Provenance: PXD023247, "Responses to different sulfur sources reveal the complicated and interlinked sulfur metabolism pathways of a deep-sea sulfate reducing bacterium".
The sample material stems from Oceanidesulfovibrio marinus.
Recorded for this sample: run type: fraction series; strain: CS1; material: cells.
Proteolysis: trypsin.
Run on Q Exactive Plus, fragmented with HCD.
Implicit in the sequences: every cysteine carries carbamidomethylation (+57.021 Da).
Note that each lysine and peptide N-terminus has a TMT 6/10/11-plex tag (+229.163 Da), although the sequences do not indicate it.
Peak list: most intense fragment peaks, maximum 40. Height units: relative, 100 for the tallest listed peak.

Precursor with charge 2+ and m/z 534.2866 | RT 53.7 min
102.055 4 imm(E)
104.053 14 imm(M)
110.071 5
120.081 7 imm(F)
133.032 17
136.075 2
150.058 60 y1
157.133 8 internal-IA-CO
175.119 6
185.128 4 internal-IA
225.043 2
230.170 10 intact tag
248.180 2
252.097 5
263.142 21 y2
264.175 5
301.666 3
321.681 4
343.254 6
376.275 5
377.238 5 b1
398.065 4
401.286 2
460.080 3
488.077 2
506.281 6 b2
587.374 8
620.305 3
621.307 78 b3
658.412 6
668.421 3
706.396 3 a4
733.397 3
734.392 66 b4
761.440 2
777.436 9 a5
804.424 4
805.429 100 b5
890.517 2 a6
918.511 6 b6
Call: FEDIAIM 99%
Elemental formula: C46[13C]4H79N8[15N]O14S
Calculated mass: 1066.5572 Da
Precursor error: +1.4 ppm
Explained intensity: 80%
Bonds covered: 6 of 6
Order not shown by the fragments: none